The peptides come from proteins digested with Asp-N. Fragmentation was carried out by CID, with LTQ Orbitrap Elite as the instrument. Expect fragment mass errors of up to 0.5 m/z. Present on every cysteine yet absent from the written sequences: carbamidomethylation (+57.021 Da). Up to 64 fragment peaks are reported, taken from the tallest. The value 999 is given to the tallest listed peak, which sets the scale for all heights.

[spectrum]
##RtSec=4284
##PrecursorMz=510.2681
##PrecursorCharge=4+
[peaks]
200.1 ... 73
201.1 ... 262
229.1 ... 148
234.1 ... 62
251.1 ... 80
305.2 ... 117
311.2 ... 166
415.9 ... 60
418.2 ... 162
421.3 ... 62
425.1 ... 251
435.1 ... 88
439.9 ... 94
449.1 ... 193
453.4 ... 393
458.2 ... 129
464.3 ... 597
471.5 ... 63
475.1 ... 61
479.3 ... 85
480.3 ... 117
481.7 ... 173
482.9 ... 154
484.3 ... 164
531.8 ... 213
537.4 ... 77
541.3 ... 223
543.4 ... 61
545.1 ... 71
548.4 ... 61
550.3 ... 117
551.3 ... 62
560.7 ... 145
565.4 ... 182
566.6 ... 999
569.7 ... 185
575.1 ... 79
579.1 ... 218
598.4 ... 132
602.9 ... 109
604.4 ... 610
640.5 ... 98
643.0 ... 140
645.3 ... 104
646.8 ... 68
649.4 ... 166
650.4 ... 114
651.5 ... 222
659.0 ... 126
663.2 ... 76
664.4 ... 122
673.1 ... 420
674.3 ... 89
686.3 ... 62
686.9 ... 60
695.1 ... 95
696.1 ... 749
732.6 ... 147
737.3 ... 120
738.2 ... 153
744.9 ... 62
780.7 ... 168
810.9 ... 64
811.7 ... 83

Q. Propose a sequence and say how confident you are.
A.
1. DLLHAVPSMRSHEFIAKS - 99%

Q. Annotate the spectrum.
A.
| m/z | ion |
|---|---|
| 201.1 | a2 |
| 229.1 | b2 |
| 234.1 | y2 |
| 305.2 | y3 |
| 418.2 | y4 |
| 464.3 | y12+++ |
| 479.3 | b4 |
| 550.3 | b5 |
| 560.7 | b10++ |
| 565.4 | y5 |
| 566.6 | y15+++ |
| 604.4 | b11++ or y16+++ |
| 646.8 | y11++ |
| 649.4 | b6 |
| 673.1 | b12++ |
| 686.3 | y12-H2O++ |
| 737.3 | b13++ |
| 744.9 | y13++ |
| 780.7 | y14++ |
| 810.9 | b14++ |

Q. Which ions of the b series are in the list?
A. b2, b4, b5, b6, b10, b12, b13 and b14.